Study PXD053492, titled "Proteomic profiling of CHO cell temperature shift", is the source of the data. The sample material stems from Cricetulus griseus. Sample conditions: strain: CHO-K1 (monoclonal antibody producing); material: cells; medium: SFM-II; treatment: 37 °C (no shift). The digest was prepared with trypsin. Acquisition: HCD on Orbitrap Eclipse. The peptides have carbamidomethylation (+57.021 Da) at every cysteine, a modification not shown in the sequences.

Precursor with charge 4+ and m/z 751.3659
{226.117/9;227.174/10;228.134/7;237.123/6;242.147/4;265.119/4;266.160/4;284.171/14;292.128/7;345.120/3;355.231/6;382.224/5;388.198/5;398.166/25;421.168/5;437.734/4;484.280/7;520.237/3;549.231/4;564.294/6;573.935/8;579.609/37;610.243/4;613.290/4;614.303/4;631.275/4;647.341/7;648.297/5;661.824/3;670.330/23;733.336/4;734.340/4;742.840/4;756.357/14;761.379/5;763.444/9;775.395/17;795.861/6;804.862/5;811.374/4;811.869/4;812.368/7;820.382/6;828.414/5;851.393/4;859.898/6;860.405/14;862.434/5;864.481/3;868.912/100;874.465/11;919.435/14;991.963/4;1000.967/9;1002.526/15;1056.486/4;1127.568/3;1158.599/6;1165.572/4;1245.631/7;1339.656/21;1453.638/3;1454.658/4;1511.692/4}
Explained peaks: y2 +HK = 284.171, y7 = 828.414, y10 +NGK = 1127.568, y10++ = 564.294, y12 +PD = 1339.656, y12++ = 670.330, y14 +GD = 1511.692, y14++ = 756.357, y15++ +Q = 820.382, y16++ +P = 868.912, y16+++ = 579.609, y17++ +T = 919.435, y17+++ = 613.290, y18++ +Y = 1000.967, b2 +IL = 227.174, b3 +Q = 355.231, b4 +E = 484.280, b5 +Y = 647.341, b6 +Q = 775.395, b7 +V = 874.465, b8 +Q = 1002.526, b9 +Y = 1165.572, y2-H2O = 266.160, y12-NH3++ = 661.824, y15-H2O++ = 811.374, y15-NH3++ = 811.869, y16-H2O++ = 859.898, y16-NH3++ = 860.405, y18-H2O++ = 991.963, y19-NH3++ = 1056.486, int(PQ) = 226.117, int(QV) = 228.134, int(YT-CO) = 237.123, int(LQ) = 242.147, int(YT) = 265.119, int(YQ) = 292.128, int(PQGD) = 398.166, int(QEY) = 421.168, int(EYQV) = 520.237, int(QEYQ) = 549.231, int(PQGDPD) = 610.243, y15-NH3++ 13C = 812.368
Matches:
  ILQEYQVQYTPQGDPDNGKESQTVHK - 0.99
Mods: none; Molecular formula: C130H200N36O46; Calculated mass: 3001.4417 Da; Precursor mass error: -2.4 ppm; Share of listed intensity explained: 82%; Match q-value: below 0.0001